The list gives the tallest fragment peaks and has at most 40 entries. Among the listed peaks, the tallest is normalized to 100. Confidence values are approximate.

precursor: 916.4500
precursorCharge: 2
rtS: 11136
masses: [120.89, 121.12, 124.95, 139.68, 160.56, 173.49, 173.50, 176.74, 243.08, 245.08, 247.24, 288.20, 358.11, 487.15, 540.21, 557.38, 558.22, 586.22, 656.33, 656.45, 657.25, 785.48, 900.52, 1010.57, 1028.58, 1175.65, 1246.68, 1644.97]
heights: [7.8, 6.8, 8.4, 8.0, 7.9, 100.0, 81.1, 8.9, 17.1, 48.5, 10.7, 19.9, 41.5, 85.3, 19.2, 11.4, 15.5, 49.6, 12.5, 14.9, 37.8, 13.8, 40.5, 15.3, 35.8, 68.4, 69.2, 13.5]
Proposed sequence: C[Pyro-carbamidomethyl]VDEVAFQDEVVAVLR
Reliability: moderate
Close rivals: none
Observed mass: 1830.885 Da
Labelled peaks: 243.08 (b2); 245.08 (internal DE); 288.20 (y2); 358.11 (b3); 487.15 (b4); 557.38 (y5); 558.22 (a5); 586.22 (b5); 656.45 (y6); 657.25 (b6); 785.48 (y7); 900.52 (y8); 1010.57 (y9-H2O); 1028.58 (y9); 1175.65 (y10); 1246.68 (y11)

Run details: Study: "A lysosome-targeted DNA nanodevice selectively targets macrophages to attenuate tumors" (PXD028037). Sample origin: Mus musculus. The proteins were cleaved with trypsin. Setup: Orbitrap Fusion Lumos, HCD.